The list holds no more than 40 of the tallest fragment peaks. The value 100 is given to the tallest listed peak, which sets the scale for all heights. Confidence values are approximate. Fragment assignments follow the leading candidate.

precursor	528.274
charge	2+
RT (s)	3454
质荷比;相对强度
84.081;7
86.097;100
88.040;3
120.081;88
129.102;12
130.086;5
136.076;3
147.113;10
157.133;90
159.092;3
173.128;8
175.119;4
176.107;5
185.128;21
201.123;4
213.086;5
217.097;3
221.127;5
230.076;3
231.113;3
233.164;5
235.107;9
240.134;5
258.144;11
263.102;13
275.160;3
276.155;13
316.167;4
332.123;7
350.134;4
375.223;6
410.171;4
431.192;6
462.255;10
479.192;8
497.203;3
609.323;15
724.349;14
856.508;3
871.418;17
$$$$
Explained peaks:
m/z 147.113: y1
m/z 276.155: y2
m/z 375.223: y3
m/z 462.255: y4
m/z 609.323: y5
m/z 724.349: y6
m/z 871.418: y7
m/z 185.128: b2
m/z 129.102: y1-H2O
m/z 130.086: y1-NH3
m/z 258.144: y2-H2O
m/z 157.133: a2
m/z 217.097: internal FS-H2O
m/z 235.107: internal FS
m/z 263.102: internal FD
m/z 332.123: internal DFS-H2O
m/z 350.134: internal DFS
m/z 410.171: internal FDF
m/z 497.203: internal FDFS
m/z 84.081: immonium K-NH3
m/z 86.097: immonium L/I
m/z 88.040: immonium D
m/z 120.081: immonium F
Candidate peptides: {"ALFDFSVEK": "99%"}
Mods: none | Elemental formula: C50H74N10O15 | Monoisotopic mass: 1054.5335 Da | Bonds covered: 7 of 8 | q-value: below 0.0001 | Organism: Phaeodactylum tricornutum | Residues the ladder does not order: A1-L2

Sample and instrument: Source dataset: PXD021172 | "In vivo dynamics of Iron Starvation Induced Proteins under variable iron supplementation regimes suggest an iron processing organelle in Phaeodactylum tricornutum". Sample source (organism): Phaeodactylum tricornutum. The proteins had been digested by trypsin. Measured on Q Exactive Plus.